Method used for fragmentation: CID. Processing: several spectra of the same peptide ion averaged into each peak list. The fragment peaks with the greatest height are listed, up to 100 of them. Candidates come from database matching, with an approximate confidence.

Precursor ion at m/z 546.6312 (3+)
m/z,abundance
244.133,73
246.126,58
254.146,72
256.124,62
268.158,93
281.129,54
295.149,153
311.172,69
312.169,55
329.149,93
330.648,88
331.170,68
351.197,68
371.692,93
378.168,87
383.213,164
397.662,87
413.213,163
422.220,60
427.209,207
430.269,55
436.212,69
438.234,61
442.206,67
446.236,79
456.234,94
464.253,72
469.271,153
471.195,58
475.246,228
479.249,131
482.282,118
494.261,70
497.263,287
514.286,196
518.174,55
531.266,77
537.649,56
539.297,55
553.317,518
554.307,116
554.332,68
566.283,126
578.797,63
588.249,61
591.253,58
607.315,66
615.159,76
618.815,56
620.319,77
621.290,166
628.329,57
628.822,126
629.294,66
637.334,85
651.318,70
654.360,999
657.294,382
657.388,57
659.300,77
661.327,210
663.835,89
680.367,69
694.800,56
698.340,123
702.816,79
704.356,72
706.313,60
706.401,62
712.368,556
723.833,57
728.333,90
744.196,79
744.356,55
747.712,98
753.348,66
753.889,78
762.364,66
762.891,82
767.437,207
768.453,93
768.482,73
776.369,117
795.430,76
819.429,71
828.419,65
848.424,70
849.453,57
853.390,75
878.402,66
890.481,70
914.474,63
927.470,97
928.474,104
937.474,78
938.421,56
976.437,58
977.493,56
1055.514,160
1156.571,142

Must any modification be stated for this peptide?
Yes - carbamidomethylation on C8.

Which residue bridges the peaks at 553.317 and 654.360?
The match is threonine (T): gap 101.043, residue mass 101.048.

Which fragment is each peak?
internal PAV = 268.158, y2-NH3+ = 295.149, y2+ = 312.169, y3+ = 383.213, y8++ = 464.253, y13+++ = 475.246, b5+ = 482.282, internal PAVTQ = 497.263, y5+ = 553.317, y10++ = 578.797, y11++ = 628.329, y6-NH3+ = 637.334, y6+ = 654.360, internal PAVTQC[Carbamidomethyl] = 657.294, y12++ = 663.835, y13++ = 712.368, y14-H2O++ = 753.889, y14++ = 762.891, y7+ = 767.437, y7+ isotope = 768.453, precursor++ = 819.429, b8-H2O+ = 853.390, y8+ = 927.470, y8+ isotope = 928.474, y9+ = 1055.514, b11+ = 1156.571

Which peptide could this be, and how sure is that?
LTPAVTQC[Carbamidomethyl]LTAVAHR
How sure: 0.99
Lower-ranked matches: none found